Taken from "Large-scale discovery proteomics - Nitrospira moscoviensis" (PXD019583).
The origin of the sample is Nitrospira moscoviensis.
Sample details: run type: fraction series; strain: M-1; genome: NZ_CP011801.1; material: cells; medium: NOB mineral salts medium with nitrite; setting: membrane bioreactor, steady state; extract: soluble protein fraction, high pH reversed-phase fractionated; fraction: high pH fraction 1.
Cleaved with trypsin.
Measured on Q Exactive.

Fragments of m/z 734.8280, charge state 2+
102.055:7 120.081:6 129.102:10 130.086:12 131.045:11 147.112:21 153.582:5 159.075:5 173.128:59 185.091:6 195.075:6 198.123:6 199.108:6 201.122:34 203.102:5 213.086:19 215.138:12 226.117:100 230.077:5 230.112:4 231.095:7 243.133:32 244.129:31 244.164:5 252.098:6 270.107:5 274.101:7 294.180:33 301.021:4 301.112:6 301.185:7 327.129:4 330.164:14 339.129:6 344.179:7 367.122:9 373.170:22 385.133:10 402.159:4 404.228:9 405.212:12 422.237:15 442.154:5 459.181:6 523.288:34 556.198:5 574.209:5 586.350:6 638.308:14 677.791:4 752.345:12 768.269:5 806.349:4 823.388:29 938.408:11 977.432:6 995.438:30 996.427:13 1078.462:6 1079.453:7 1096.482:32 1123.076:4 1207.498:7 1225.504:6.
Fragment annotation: 226.117 b2-H2O, 523.288 y4, 294.180 y2, 1096.482 y10, 243.133 int. LE, 244.129 b2, 995.438 y9, 823.388 y7, 373.170 b3, 147.112 y1, 213.086 int. ET-H2O, 422.237 y3, 638.308 y5, 752.345 y6, 130.086 y1-NH3, 215.138 int. LE-CO, 405.212 y3-NH3, 938.408 y8, 131.045 b1, 129.102 y1-H2O, 404.228 y3-H2O, 102.055 Imm-E, 1207.498 y11-H2O, 231.095 int. ET, 274.101 int. TGD, 1079.453 y10-NH3, 344.179 int. LET, 301.112 int. DAN, 1078.462 y10-H2O, 977.432 y9-H2O, 459.181 int. NDTQ, 120.081 Imm-F, 230.077 int. ND, 159.075 int. TG, 203.102 int. ET-CO, 230.112 int. TQ, 402.159 int. ANDT
Likeliest peptide: (carb)-SLETGDANDTQFK (0.90)
Modified residues: carbamylation on the N-terminus
Molecular formula: C60H93N17O26
Explained intensity: 70%
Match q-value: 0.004
Observed mass: 1467.641 Da
Order not shown by the fragments: none